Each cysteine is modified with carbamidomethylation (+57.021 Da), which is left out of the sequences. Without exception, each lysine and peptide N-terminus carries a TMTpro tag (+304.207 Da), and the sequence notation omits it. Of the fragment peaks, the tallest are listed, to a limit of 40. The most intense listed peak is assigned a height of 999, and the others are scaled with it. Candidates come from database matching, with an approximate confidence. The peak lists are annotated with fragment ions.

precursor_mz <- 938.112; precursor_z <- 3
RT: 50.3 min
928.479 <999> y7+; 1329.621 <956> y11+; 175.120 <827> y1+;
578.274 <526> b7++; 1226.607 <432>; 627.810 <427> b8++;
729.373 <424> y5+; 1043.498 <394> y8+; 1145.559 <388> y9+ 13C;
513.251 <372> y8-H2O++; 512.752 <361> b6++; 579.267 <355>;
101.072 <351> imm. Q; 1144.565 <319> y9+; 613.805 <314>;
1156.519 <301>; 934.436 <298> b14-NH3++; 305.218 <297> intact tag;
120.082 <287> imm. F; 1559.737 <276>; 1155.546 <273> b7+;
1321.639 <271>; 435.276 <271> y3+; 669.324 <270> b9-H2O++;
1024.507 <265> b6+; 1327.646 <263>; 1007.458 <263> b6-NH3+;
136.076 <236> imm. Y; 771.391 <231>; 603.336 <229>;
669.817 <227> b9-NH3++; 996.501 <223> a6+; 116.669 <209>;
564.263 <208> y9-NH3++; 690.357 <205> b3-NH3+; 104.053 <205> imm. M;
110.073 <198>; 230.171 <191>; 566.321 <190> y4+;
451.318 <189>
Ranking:
1. MRDMGEMVTQGQTDAQYMFLR (99%)
Molecular formula: C112[13C]7H191N31[15N]2O37S4
Intensity explained: 74%
Backbone bonds with an ion: 11 of 20
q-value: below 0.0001
Taxon: Mus musculus
Precursor neutral mass: 2811.314 Da
Order not shown by the fragments: M1-E6, T9-Q10, G11-Q12, A15-Q16, F19-L20

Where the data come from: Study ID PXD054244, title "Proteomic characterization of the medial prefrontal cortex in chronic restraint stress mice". This sample is of Mus musculus origin. The sample: material: medial prefrontal cortex. The digesting enzyme was trypsin. Instrument for these spectra: Orbitrap Fusion Lumos.